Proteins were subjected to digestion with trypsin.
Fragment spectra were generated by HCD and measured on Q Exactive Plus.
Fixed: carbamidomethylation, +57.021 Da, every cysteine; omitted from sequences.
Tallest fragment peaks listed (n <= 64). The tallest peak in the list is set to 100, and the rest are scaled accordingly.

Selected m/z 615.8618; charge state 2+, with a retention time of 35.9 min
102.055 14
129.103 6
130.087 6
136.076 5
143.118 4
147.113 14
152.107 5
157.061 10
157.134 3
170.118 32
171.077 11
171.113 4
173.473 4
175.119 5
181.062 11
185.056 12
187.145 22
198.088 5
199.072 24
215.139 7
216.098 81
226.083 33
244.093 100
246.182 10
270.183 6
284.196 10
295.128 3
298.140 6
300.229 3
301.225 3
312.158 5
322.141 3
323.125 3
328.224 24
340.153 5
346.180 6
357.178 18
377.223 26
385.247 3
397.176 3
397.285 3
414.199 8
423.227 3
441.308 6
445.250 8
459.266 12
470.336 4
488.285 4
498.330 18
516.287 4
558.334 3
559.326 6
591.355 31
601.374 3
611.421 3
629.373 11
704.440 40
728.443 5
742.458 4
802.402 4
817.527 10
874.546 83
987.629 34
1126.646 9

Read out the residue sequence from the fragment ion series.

In neutral form, the 2+ precursor at m/z 615.8618 has a mass of 1229.709 Da.

y series from the C-terminal end, starting value H2O + H+ (19.018):
y1 147.113: +128.095 = K
y2 246.182: +99.069 = V
y3 377.223: +131.041 = M
y ion 591.355: +214.132 = possibly L/I + T
y ion 704.440: +113.085 = L/I
y ion 817.527: +113.087 = L/I
y ion 874.546: +57.019 = G
y ion 987.629: +113.083 = L/I
From the last y ion up to MH+: 243.09 = possibly D + Q, or E + N, or G + W

In the b series, reading runs from the N-terminus and begins at a proton (1.007):
b2 244.093: +243.086 = possibly D + Q, or E + N, or G + W
b3 357.178: +113.085 = L/I
b4 414.199: +57.021 = G

Result: {243.086}LGLL{214.132}MVK, incomplete where a mass is shown. Leu and Ile weigh the same, so both are written L.

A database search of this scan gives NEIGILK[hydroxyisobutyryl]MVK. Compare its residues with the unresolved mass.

Gap 243.086 -> NE (243.086)
Gap 214.132 -> K[hydroxyisobutyryl] (214.132)
Whole peptide: calculated 1229.705 Da, measured 1229.709.

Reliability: 0.90
Marked peaks:
mz,ion
244.093,b2
874.546,y7
216.098,a2
704.440,y5
987.629,y8
226.083,b2-H2O
591.355,y4
377.223,y3
328.224,LK[hydroxyisobutyryl] internal
498.330,GILK[hydroxyisobutyryl] internal
357.178,b3
102.055,E immonium
147.113,y1
459.266,LK[hydroxyisobutyryl]M internal
284.196,IGI internal
246.182,y2
817.527,y6
445.250,K[hydroxyisobutyryl]MV internal
414.199,b4
346.180,K[hydroxyisobutyryl]M internal
129.103,y1-H2O
130.087,y1-NH3
441.308,ILK[hydroxyisobutyryl] internal
340.153,b3-NH3
143.118,IG-CO internal
171.113,IG internal
397.176,b4-NH3
300.229,LK[hydroxyisobutyryl]-CO internal
558.334,LK[hydroxyisobutyryl]MV internal
397.285,IGIL internal